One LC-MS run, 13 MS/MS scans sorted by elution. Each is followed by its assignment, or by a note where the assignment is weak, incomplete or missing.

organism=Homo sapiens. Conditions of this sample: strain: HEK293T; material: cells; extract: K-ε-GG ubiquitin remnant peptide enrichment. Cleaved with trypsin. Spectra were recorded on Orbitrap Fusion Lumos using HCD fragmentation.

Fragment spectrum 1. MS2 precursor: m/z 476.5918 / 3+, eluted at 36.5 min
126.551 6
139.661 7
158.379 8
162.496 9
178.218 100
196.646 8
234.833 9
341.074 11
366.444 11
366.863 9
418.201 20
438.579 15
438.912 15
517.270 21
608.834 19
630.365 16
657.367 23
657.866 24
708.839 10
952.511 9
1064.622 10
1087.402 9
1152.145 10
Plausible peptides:
1) NPK(gg)TDKLVNER [0.60]
2) NPKTDK(gg)LVNER [0.40]
The site of the modification is ambiguous.
From protein: Sodium/potassium-transporting ATPase subunit alpha-1 (ATP1A1, P05023) | Measured neutral mass: 1426.754 Da
Assignments for the leading candidate:
y3+ +NER: 418.201
y4+ +V: 517.270
y5+ +L: 630.365
y9++: 608.834
y10++ +P: 657.367
y10+++: 438.579
y10+++ iso1: 438.912
y10++ iso1: 657.866

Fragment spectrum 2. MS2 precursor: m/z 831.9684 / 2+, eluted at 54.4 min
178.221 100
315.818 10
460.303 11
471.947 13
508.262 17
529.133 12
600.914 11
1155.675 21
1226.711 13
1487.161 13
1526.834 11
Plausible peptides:
1) HGK(gg)APILIATDVASR [0.60]
2) anything else [0.40]
Measured neutral mass: 1661.922 Da
Assignments:
y11+: 1155.675
y12+ +A: 1226.711
b4+: 508.262

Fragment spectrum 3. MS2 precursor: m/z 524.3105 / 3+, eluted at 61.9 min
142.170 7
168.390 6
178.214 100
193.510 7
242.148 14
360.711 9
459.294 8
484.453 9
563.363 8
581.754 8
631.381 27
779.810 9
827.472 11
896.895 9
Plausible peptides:
1) LQK(gg)LETLTALQAK [0.90]
Theoretical neutral mass: 1569.9090 Da | From protein: Acyl-CoA-binding domain-containing protein 5 (ACBD5, Q5T8D3) | Measured neutral mass: 1569.910 Da
Assignments:
y4+: 459.294
y6+ +TA: 631.381
b2+ +LQ: 242.148
b6+: 827.472

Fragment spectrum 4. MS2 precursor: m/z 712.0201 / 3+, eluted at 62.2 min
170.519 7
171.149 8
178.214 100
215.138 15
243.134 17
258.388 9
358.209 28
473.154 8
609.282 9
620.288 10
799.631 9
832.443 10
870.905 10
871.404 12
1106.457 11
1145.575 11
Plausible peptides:
1) LESGSIC(cam)K(gg)GQQLVMMPNK [0.90]
Theoretical neutral mass: 2133.0381 Da | From protein: Eukaryotic peptide chain release factor GTP-binding subunit ERF3A (GSPT1, P15170) | Measured neutral mass: 2133.038 Da
Assignments:
y3+ +PNK: 358.209
y5+ +MM: 620.288
y7+ +LV: 832.443
y10+ +GQQ: 1145.575
b2+ +LE: 243.134
a2+: 215.138

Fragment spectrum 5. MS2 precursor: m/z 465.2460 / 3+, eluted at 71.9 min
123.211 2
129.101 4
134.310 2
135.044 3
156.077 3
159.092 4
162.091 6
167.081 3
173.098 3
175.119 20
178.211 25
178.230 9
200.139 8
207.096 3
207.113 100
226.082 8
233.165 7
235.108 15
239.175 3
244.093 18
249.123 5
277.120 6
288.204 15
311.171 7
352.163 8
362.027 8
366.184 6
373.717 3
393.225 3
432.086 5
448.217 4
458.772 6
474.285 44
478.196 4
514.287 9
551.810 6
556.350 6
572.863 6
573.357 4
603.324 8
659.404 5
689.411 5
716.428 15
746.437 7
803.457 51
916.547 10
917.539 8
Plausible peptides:
1) SFENISK(gg)WLR [0.99]
Theoretical neutral mass: 1392.7150 Da | From protein: Ras-related protein Rab-10 (RAB10, P61026) | Measured neutral mass: 1392.716 Da
Assignments:
y1+ +R: 175.119
y2+ +L: 288.204
y3+ +W: 474.285
y4+ +K(gg): 716.428
y5+ +S: 803.457
y6+ +I: 916.547
y6++: 458.772
b2+ +SF: 235.108
b4+ +EN: 478.196
y5-H2O++: 393.225
a2+: 207.113
internal-EN-H2O: 226.082
internal-EN: 244.093
internal-FE-CO: 249.123
internal-FE: 277.120
W immonium: 159.092

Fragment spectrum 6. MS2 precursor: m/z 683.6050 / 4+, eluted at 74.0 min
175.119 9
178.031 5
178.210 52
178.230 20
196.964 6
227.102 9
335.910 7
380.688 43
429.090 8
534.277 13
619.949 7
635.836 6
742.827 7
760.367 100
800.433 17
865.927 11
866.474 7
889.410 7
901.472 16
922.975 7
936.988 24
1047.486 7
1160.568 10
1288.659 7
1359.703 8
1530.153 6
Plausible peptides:
1) KGSK(gg)GDC(cam)TVLKPTLMAAVPEIMDR [0.45]
2) K(gg)GSKGDC(cam)TVLKPTLMAAVPEIMDR [0.40]
3) anything else [0.15]
The site of the modification is ambiguous.
From protein: Long-chain-fatty-acid--CoA ligase 4 (ACSL4, O60488) | Measured neutral mass: 2730.391 Da
Assignments for the leading candidate:
y1+ +R: 175.119
y4+ +IMD: 534.277
y6+ +PE: 760.367
y6++: 380.688
b9+: 1047.486
b10+ +L: 1160.568
b11+ +K: 1288.659
b14++ +PTL: 800.433
b16++ +MA: 901.472
b17++ +A: 936.988
b11-H2O++: 635.836
internal-PE: 227.102

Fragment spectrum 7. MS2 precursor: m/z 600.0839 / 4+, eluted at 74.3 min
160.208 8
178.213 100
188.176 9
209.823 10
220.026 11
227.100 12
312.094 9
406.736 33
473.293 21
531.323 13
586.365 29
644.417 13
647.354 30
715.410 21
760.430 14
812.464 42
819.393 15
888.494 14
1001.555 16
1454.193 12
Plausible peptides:
1) KFGVVLDEIK(gg)PSSAPELQAVR [0.90]
Theoretical neutral mass: 2396.3064 Da | From protein: Coatomer subunit epsilon (COPE, O14579) | Measured neutral mass: 2396.306 Da
Assignments:
y5+: 586.365
y6+ +E: 715.410
y7+ +P: 812.464
y7++: 406.736
b5+: 531.323
b6+ +L: 644.417
b8+ +DE: 888.494
b9+ +I: 1001.555

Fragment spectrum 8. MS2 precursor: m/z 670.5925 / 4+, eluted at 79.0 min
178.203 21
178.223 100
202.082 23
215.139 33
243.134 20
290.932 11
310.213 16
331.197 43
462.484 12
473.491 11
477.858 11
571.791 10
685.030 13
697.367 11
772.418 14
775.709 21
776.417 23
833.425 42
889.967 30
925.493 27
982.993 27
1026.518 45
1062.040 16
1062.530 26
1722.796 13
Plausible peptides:
1) ELISNASDALDK(gg)IRYESLTDPSK [0.90]
Theoretical neutral mass: 2678.3399 Da | Measured neutral mass: 2678.341 Da
Assignments:
y3+ +PSK: 331.197
y13++: 833.425
y14++ +L: 889.967
y15++ +A: 925.493
y16++ +D: 982.993
y17++ +S: 1026.518
y18++ +A: 1062.040
b2+ +EL: 243.134
a2+: 215.139
internal-SN: 202.082

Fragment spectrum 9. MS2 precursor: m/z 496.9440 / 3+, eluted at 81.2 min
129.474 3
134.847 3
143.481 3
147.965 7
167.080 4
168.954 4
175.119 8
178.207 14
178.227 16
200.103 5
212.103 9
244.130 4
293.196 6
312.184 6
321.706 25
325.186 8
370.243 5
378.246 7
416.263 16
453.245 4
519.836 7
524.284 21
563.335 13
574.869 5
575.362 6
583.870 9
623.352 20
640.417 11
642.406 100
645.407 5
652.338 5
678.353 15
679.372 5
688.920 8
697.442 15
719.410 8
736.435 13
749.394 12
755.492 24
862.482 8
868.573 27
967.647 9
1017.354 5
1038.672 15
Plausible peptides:
1) DGVLK(gg)LADFGLAR [0.90]
Theoretical neutral mass: 1487.8096 Da | From protein: Cyclin-dependent kinase 9 (CDK9, P50750) | Measured neutral mass: 1487.810 Da
Assignments:
y1+ +R: 175.119
y4+ +GLA: 416.263
y5+ +F: 563.335
y6+ +D: 678.353
y7+ +A: 749.394
y8+ +L: 862.482
a3+: 244.130

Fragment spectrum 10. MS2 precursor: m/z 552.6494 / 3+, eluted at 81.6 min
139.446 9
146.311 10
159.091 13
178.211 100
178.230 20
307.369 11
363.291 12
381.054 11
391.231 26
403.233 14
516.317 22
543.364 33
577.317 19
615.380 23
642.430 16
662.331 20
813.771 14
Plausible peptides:
1) EGLK(gg)VTDAIVLLDR [0.60]
2) anything else [0.40]
Measured neutral mass: 1654.926 Da
Assignments:
y3+ +LDR: 403.233
y4+ +L: 516.317
y5+ +V: 615.380

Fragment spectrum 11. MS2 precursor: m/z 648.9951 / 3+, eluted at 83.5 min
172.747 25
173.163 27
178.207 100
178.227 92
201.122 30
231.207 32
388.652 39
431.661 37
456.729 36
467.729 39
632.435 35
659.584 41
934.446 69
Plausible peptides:
1) DLK(gg)WGTPVPLEGFEDK [0.60]
2) anything else [0.40]
Measured neutral mass: 1943.963 Da
Assignments:
y8+: 934.446
y8++: 467.729
b7++: 456.729
a2+: 201.122

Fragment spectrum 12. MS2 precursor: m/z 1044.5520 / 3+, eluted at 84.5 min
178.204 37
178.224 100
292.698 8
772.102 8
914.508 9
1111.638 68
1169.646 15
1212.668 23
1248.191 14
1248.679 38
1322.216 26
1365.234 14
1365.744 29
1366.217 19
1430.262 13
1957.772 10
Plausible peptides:
1) TATESFASDPILYRPVAVALDTK(gg)GPEIR [0.60]
2) anything else [0.40]
Measured neutral mass: 3130.634 Da
Assignments:
y7+: 914.508
y19++: 1111.638
y21++ +SD: 1212.668
y22++ +A: 1248.191
y24++ +SF: 1365.234
y12-H2O+: 1365.744

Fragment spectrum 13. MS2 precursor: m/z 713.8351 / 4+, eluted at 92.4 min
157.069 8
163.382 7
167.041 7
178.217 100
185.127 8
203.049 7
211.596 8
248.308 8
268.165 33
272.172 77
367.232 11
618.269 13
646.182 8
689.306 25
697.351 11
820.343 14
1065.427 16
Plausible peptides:
1) ALTVPELTQQMFDAK(gg)NMMAAC(cam)DPR [0.90]
Theoretical neutral mass: 2851.3125 Da | Measured neutral mass: 2851.311 Da
Assignments:
y2+ +PR: 272.172
y5+ +AC(cam)D: 618.269
y6+ +A: 689.306
y7+ +M: 820.343
y9+ +NM: 1065.427
b2+ +AL: 185.127
b3-H2O+: 268.165
b4-H2O+: 367.232
internal-PELTQQ: 697.351